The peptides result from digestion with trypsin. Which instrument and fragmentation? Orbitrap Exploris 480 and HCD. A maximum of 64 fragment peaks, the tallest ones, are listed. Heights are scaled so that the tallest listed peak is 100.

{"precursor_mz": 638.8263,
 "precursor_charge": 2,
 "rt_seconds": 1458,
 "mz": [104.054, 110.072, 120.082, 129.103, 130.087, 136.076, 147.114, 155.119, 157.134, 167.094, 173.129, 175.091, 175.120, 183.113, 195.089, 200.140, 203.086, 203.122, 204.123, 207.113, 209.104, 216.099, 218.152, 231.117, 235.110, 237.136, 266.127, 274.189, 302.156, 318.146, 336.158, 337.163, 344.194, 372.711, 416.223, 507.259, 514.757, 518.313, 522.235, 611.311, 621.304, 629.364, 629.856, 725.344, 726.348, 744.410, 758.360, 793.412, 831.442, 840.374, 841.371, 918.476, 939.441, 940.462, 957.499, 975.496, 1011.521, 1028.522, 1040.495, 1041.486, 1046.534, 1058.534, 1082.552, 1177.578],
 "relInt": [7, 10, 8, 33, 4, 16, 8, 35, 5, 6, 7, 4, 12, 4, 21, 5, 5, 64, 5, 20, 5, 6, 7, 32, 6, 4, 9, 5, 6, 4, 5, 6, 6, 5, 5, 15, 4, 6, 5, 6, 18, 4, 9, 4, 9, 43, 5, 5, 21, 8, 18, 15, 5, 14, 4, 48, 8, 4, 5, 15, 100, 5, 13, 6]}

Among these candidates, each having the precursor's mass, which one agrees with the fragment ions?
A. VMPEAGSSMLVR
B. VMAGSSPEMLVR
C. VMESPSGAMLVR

Answer: B
Compare the matched b and y ions: 6 for A, 13 for B and 6 for C.

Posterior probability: 0.99
Labelled peaks:
104.05,imm(M)
175.09,MA-CO internal
175.12,y1
203.09,MA internal
203.12,a2
204.12,a2 isotope
216.10,AGS internal
231.12,b2
274.19,y2
302.16,b3
372.71,y6(2+)
416.22,y7(2+)
518.31,y4
744.41,y6
831.44,y7
918.48,y8
975.50,y9
1028.52,y10-H2O
1046.53,y10
1177.58,y11